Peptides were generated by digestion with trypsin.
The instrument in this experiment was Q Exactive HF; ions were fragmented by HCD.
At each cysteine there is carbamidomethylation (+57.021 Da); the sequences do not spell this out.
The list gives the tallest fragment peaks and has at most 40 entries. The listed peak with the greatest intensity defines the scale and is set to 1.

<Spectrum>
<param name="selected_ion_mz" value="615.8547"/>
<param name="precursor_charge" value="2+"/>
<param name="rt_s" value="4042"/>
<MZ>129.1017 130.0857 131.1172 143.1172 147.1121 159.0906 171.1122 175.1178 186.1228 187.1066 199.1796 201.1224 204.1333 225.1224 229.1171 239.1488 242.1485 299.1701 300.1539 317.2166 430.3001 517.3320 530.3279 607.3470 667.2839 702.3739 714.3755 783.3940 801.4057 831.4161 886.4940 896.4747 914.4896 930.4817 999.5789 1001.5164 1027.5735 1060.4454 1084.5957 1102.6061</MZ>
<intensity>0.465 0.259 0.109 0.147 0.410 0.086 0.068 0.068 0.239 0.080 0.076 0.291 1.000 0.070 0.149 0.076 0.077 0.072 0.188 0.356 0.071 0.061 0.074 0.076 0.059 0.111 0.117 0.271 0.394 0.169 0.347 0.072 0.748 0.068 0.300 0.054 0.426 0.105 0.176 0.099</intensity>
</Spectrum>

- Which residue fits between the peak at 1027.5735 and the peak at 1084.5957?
  The spacing comes out at 57.0222. That corresponds to glycine (G), residue mass 57.0215.

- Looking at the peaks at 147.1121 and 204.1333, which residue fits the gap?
  Taking the difference yields 57.0212, in agreement with glycine (G), residue mass 57.0215.

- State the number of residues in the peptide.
  The peptide is 11 residues long.

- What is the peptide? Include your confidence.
  VRDETLSLLGK
Confidence in the match: confident, 99%

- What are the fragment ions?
  y1-H2O (129.1017), y1-NH3 (130.0857), int LG-CO (143.1172), y1 (147.1121), int LG (171.1122), y2-H2O (186.1228), y2-NH3 (187.1066), int LS (201.1224), y2 (204.1333), b2-NH3 (239.1488), y3 (317.2166), y4 (430.3001), y5 (517.3320), b6 (714.3755), b7-H2O (783.3940), b7 (801.4057), a8 (886.4940), b8-H2O (896.4747), b8 (914.4896), a9 (999.5789), b9 (1027.5735), b10 (1084.5957)